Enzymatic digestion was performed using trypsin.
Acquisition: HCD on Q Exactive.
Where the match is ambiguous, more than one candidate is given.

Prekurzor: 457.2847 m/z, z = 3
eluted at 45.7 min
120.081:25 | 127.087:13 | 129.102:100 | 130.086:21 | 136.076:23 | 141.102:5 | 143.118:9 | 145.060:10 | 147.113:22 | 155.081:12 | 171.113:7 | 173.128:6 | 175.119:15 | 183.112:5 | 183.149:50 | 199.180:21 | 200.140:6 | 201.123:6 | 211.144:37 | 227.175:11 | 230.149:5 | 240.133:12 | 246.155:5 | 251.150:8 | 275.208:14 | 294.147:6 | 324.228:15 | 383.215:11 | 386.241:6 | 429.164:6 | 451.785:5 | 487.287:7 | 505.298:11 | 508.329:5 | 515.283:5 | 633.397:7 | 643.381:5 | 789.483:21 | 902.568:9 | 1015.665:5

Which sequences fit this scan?
GSPLLIGVKTEKK (0.99)

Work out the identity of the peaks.
129.102	y1-H2O+
130.086	y1-NH3+
145.060	b2+
147.113	y1+
275.208	y2+
324.228	int. PLL
386.241	y3-H2O+
451.785	y8++
487.287	y4-H2O+
505.298	y4+
508.329	y9++
633.397	y5+
789.483	y7+
902.568	y8+

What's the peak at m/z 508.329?
m/z 508.329 is y9++: the last 9 residues (LIGVKTEKK), charge 2+.